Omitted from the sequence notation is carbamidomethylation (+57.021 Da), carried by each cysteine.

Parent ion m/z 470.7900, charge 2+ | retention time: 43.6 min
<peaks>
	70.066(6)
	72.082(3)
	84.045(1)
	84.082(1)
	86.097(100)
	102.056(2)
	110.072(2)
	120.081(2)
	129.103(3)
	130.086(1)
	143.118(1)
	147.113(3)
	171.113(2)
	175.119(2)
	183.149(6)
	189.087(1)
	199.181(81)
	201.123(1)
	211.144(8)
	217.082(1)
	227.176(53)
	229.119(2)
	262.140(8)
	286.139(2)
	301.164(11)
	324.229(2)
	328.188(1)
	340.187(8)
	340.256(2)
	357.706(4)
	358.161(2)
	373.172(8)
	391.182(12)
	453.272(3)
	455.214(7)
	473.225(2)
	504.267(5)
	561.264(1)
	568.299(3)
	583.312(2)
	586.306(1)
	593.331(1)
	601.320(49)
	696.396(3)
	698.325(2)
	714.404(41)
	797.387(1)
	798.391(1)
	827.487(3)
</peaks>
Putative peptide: LILPIEDK (firm, 99%)
Modifications: none; Elemental formula: C44H77N9O13; Error: +1.4 ppm; Backbone bonds with an ion: 7 of 7; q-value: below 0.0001; Neutral mass: 939.565 Da; Residues the ladder does not order: none
What each peak is:
  70.066 imm. P
  84.045 imm. E-H2O
  84.082 imm. K-NH3
  86.097 imm. L/I
  102.056 imm. E
  129.103 y1-H2O
  130.086 y1-NH3
  147.113 y1
  183.149 int LP-CO
  199.181 a2
  211.144 int LP
  227.176 b2
  262.140 y2
  301.164 y5²⁺
  324.229 int ILP
  340.187 int PIE
  340.256 b3
  357.706 y6²⁺
  358.161 int IED
  373.172 y3-H2O
  391.182 y3
  453.272 int LPIE
  455.214 int PIED
  504.267 y4
  583.312 y5-H2O
  601.320 y5
  696.396 y6-H2O
  714.404 y6
  827.487 y7

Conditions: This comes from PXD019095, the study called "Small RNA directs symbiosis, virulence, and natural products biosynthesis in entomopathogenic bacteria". The sample derives from Photorhabdus laumondii. The proteins underwent trypsin digestion. Instrument for these spectra: Q Exactive.